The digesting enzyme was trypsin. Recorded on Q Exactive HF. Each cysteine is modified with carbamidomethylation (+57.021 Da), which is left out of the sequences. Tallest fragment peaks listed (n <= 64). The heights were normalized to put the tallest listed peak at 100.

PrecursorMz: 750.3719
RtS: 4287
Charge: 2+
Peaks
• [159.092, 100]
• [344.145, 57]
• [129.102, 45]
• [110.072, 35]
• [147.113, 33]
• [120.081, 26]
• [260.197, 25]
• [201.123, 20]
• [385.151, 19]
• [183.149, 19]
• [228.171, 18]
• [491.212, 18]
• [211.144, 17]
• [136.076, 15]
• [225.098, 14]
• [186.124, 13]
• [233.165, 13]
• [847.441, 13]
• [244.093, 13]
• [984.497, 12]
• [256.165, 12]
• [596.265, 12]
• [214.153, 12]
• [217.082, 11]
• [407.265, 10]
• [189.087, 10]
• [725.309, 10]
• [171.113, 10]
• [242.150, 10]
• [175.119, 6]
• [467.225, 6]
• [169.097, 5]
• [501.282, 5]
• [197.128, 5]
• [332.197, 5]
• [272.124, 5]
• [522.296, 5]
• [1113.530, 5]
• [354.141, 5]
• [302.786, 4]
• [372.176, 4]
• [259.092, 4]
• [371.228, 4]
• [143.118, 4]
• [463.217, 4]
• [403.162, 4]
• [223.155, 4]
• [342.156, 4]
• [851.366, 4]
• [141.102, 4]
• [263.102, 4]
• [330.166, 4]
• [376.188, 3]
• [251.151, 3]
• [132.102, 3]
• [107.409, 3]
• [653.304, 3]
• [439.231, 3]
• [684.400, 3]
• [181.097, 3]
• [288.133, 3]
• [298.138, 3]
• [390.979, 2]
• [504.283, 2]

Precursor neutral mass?
Neutral mass = 2 × (m/z − 1.00728) = 1498.729 Da.

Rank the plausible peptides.
DTWIHSEIEELK
Confidence: high, 99%

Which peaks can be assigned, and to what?
y1 147.113
y2 260.197
y7 847.441
y8 984.497
b2 217.082
b3 403.162
b5 653.304
y1-H2O 129.102
y3-H2O 371.228
b3-H2O 385.151
b7-H2O 851.366
a2 189.087
int SEI 330.166
int HSE 354.141
int EIE 372.176
int IHSE 467.225
imm. H 110.072
imm. W 159.092

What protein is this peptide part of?
Structural maintenance of chromosomes protein 3 (SMC3, P47037), residues 400 to 411.

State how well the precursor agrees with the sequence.
The error is -0.8 ppm, given a calculated m/z of 750.3725.